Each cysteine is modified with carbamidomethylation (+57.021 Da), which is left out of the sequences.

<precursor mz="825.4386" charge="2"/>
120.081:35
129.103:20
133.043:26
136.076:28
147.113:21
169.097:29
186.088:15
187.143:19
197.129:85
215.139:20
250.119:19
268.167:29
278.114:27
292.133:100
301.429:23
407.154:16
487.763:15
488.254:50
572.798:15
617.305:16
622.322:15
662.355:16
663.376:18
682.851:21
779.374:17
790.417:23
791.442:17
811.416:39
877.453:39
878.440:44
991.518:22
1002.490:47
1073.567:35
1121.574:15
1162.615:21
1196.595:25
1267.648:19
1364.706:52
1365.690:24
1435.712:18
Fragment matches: 292.133 y2, 488.254 y4, 811.416 y7, 1196.595 y11, 1267.648 y12, 1364.706 y13, 682.851 y13 2+, 1435.712 y14, 215.139 b2, 1162.615 b12, 197.129 b2-H2O, 268.167 b3-H2O, 572.798 b12-H2O 2+, 187.143 a2, 169.097 int. AP, 186.088 int. NA, 133.043 imm C(cam)
Peptide: LTAPASLNAHVSPVCL
Probability correct: 90%
Modified residues: only the fixed ones
Elemental formula: C72H120N20O22S
Precursor mass error: +1.2 ppm
Explained intensity: 51%
Cleavages seen: 7 of 15
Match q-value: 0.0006
Species: Danio rerio
Observed mass: 1648.863 Da
Peptide ends: one end was not made by the enzyme
Residues the ladder does not order: L1-T2, S6-A9, H10-S12, P13-V14, C15-L16

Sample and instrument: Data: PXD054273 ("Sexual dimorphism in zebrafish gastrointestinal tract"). Sample from Danio rerio. Experimental condition: material: gastrointestinal tract. Proteins were proteolysed with trypsin. Run on Q Exactive HF, fragmented with HCD.